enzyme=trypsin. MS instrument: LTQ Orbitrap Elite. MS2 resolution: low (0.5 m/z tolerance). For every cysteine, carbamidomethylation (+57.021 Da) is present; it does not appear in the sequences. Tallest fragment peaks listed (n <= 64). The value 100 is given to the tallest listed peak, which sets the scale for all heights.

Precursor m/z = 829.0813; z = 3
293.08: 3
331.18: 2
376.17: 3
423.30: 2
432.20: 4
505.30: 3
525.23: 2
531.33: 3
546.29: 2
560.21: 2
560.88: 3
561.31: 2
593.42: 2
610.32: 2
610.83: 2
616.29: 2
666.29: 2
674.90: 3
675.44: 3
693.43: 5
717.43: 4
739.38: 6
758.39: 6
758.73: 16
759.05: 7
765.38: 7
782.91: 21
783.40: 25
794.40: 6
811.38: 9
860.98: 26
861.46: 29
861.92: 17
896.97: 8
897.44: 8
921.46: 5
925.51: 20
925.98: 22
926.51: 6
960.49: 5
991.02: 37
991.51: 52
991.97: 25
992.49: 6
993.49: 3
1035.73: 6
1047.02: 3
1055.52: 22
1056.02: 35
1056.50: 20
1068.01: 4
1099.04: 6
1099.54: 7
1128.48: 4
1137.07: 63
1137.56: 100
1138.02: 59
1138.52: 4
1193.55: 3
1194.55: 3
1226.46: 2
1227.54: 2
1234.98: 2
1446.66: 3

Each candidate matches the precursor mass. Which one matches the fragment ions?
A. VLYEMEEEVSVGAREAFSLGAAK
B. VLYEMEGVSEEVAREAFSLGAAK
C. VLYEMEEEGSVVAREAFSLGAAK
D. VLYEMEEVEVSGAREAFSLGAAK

Candidate B, VLYEMEGVSEEVAREAFSLGAAK. The b and y ion matches total 16 for A, 22 for B, 17 for C and 17 for D.

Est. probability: 0.99
Ions assigned: 546.29 = y(6), 693.43 = y(7), 560.88 = y(11)(2+), 610.32 = y(12)(2+), 739.38 = y(14)(2+), 783.40 = y(15)(2+), 860.98 = y(17)(2+), 925.51 = y(18)(2+), 991.02 = y(19)(2+), 1055.52 = y(20)(2+), 1137.07 = y(21)(2+), 758.73 = y(21)(3+), 1193.55 = y(22)(2+), 376.17 = b(3), 505.30 = b(4), 765.38 = b(6), 921.46 = b(8), 1137.56 = b(10), 896.97 = b(16)(2+), 1099.04 = b(20)(2+), 794.40 = a(7)